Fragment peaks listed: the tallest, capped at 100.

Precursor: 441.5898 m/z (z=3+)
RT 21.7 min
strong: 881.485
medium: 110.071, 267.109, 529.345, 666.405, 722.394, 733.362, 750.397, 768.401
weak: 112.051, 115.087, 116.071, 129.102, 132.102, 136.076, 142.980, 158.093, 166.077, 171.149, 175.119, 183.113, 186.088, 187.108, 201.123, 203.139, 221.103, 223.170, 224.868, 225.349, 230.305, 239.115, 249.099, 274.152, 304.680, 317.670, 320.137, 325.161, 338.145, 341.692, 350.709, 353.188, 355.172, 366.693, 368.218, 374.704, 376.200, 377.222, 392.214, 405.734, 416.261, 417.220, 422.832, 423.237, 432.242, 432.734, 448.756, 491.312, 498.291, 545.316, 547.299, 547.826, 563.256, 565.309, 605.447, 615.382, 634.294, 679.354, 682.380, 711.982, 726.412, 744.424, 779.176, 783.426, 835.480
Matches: {"EVVVITHKGGQR": "near certain"}
PTMs: none
Calculated mass: 1321.7466 Da
Matched intensity: 17%
Backbone bonds with an ion: 8 of 11
Protein: Transformation/transcription domain-associated protein (TRRAP, Q9Y4A5)
Protein positions: 1476-1487
Taxon: Homo sapiens
Annotation: y1+ 175.119, y4+ 417.220, y5+ 545.316, y6+ 682.380, y6++ 341.692, y7+ 783.426, y7++ 392.214, y8++ 448.756, y9++ 498.291, y10++ 547.826, y1-NH3+ 158.093, a2+ 201.123, imm. H 110.071

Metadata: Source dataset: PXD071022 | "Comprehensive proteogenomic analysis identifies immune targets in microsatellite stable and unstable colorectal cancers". Source organism: Homo sapiens. Experimental condition: material: primary tumor tissue (colon); clinical group: colorectal adenocarcinoma; extract: HLA class I peptides (W6/32 immunoprecipitation). These are peptides measured without any protease digest. Tandem mass spectra were obtained on Orbitrap Ascend.